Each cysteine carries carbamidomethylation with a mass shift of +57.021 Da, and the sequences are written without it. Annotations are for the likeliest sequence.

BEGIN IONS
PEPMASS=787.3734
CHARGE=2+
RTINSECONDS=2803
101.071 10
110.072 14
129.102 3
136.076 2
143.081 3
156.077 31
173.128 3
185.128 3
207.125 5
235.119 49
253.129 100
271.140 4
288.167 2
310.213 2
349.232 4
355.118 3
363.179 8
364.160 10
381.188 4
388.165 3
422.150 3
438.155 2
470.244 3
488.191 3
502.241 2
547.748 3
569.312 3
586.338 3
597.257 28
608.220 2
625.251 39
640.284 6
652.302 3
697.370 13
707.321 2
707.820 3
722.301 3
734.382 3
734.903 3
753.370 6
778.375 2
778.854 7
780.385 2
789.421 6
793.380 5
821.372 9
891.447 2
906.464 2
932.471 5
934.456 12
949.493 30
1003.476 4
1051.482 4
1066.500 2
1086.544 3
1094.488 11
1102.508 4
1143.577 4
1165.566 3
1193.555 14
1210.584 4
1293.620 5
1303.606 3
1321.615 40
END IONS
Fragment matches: y1 +H at 156.077; y2 +P at 253.129; y3 +Q at 381.188; y5 +CV at 640.284; y6 +L at 753.370; y8 +PV at 949.493; y9 +H at 1086.544; y10 +G at 1143.577; y11 +C at 1303.606; y11²⁺ at 652.302; b2 +AA at 143.081; b3 +Q at 271.140; b5 +CG at 488.191; b6 +H at 625.251; b7 +P at 722.301; b8 +V at 821.372; b9 +L at 934.456; b10 +C at 1094.488; b10²⁺ at 547.748; b11 +V at 1193.555; b12 +Q at 1321.615; y2-H2O at 235.119; y3-H2O at 363.179; y3-NH3 at 364.160; y8-NH3 at 932.471; y12-NH3²⁺ at 707.820; b6-NH3 at 608.220; a6 at 597.257; a8 at 793.380; a9 at 906.464; a11 at 1165.566; a12 at 1293.620; p-NH3²⁺ at 778.854; PVL internal at 310.213; CGH internal at 355.118; CVQ internal at 388.165; PVLC internal at 470.244; PVLCV internal at 569.312; PVLCVQ internal at 697.370; Q immonium at 101.071; H immonium at 110.072
Shortlist:
- AAQCGHPVLCVQPH, 99%
Modifications: only the fixed ones
Calculated mass: 1572.7290 Da
Error: +2.1 ppm
Explained intensity: 88%
Bonds covered: 12 of 13
Protein: Nuclear factor 1 C-type (NFIC, P08651)
Protein positions: 154-167
Measured neutral mass: 1572.732 Da

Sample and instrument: Organism of origin: Homo sapiens. Experimental condition: material: FFPE prostate tissue; extract: whole cell protein extract; method: super-SILAC spike-in, SAX fractionation, Q Exactive. Fragmentation used: HCD.